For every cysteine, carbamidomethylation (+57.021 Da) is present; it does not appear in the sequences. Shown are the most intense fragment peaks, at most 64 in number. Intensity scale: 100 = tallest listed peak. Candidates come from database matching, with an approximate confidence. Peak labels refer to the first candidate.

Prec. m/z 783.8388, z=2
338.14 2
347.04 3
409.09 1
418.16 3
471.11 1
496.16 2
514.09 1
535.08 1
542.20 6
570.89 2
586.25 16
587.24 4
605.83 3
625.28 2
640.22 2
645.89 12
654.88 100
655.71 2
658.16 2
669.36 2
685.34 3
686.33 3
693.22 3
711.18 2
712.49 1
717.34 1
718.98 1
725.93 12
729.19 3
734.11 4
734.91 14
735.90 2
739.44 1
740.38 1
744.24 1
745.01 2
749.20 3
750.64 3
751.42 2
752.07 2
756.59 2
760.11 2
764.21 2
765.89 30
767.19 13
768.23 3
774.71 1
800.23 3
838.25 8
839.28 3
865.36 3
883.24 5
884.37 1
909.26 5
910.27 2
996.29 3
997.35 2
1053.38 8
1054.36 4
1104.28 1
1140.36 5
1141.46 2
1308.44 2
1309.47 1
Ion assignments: y3 (347.04); y4 (418.16); y6 (586.25); y6 M+1 (587.24); y14-H3PO4²⁺ (605.83); y14-H2O²⁺ (645.89); y14²⁺ (654.88); b8-H2O (711.18); b8 (729.19); precursor-H3PO4²⁺ (734.91); y8-H3PO4 (740.38); y7-H2O (749.20); y7 (767.19); y7 M+1 (768.23); b9 (800.23); y8 (838.25); y8 M+1 (839.28); b10-H3PO4 (883.24); b10-H3PO4 M+1 (884.37); y9 (909.26); y9 M+1 (910.27); y10 (996.29); y10 M+1 (997.35); y11 (1053.38); y11 M+1 (1054.36); y12 (1140.36); y12 M+1 (1141.46); y14 (1308.44); y14 M+1 (1309.47)
Proposed peptide: EEPASGSAAT[+79.9663]PAAAEK
Chance of being right: 0.99
PTMs: phosphorylation on T10
Chemical formula: C61H100N17O29P
Precursor mass error: +1.3 ppm
Bond coverage: 10 of 15
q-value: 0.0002
Species: Mus musculus
Neutral mass: 1565.663 Da
Residues whose order the peaks leave open: P3-A4, P11-A12, A14-K16

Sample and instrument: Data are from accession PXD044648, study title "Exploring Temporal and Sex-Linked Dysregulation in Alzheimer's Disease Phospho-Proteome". Species of origin: Mus musculus. Experimental condition: material: hippocampus; time: 9 months of age; extract: TiO2-enriched phosphopeptides. Enzymatic digestion was performed using trypsin. Note that the data were acquired on LTQ Orbitrap Elite with CID fragmentation. Low-resolution MS/MS; allow 0.5 m/z on fragment masses.